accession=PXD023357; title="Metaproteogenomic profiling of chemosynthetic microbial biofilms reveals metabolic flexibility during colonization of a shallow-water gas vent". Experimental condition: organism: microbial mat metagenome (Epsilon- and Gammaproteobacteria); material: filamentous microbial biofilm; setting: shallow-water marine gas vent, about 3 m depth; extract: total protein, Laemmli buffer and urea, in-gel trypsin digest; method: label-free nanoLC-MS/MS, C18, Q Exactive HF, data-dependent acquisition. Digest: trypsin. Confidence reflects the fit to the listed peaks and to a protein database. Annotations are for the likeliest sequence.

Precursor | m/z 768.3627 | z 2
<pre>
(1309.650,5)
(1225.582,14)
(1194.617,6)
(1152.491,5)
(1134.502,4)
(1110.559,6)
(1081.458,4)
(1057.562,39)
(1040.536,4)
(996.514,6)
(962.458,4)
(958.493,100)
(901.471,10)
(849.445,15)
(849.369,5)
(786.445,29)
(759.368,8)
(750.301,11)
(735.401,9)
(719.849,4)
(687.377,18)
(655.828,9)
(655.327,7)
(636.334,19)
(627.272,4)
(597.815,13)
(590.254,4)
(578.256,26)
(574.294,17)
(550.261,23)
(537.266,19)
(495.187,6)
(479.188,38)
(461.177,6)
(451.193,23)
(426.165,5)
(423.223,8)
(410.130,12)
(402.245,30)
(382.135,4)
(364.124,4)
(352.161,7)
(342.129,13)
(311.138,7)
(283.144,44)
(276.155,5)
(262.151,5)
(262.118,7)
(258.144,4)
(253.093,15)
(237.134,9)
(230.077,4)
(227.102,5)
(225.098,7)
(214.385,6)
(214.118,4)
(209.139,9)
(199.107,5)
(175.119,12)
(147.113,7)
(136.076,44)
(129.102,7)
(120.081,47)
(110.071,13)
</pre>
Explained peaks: no assignments
Plausible peptides: no confident match
Neutral mass: 1534.711 Da